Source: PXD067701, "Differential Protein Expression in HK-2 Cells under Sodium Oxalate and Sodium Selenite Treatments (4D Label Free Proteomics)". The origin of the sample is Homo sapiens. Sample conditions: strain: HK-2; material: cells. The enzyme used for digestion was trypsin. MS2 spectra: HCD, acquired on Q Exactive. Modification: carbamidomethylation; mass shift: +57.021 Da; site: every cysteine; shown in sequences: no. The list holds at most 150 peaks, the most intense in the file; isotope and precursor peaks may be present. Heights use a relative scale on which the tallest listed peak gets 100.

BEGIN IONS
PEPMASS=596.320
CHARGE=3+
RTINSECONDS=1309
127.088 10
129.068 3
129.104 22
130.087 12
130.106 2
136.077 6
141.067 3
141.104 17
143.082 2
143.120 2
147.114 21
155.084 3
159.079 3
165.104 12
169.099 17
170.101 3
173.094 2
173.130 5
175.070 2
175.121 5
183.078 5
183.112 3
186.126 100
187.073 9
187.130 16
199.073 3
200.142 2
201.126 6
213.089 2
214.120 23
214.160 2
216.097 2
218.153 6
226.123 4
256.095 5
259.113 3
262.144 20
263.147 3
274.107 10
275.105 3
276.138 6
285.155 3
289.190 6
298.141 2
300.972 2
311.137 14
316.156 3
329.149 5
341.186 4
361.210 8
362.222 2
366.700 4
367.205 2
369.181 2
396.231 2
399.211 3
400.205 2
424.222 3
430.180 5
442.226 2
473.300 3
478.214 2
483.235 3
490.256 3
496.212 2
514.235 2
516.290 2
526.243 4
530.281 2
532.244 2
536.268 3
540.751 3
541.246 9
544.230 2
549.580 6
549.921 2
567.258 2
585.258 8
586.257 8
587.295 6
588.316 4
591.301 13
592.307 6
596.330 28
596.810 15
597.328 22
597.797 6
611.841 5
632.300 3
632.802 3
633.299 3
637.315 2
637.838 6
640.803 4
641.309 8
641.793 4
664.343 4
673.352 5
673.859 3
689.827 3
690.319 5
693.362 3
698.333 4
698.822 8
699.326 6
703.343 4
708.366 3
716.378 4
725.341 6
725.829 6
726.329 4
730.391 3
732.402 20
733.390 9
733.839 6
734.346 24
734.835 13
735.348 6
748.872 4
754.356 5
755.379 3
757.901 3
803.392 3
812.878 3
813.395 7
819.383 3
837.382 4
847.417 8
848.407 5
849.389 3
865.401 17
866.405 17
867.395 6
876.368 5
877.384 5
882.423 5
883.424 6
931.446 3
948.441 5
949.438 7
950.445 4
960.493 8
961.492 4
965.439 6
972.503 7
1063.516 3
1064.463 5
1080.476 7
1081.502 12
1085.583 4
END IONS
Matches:
1. EAQIATGGVIDPVHSHR, 90%
Formula: C76H123N25O25
Matched intensity: 11%
Cleavages seen: 10 of 16
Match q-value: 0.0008
Measured neutral mass: 1785.938 Da
Annotation: y1 +R = 175.121; y3 +SH = 399.211; y4 +H = 536.268; y6 +PV = 732.402; y6²⁺ = 366.700; y7 +D = 847.417; y8 +I = 960.493; y9²⁺ +V = 530.281; y12²⁺ +TGG = 637.838; y13²⁺ +A = 673.352; b3 +EAQ = 329.149; b4 +I = 442.226; y13-H2O²⁺ = 664.343; b2-H2O = 183.078; b3-H2O = 311.137; b4-H2O = 424.222; a2 = 173.094; y6²⁺ isotope = 367.205; y13²⁺ isotope = 673.859; y8 isotope = 961.492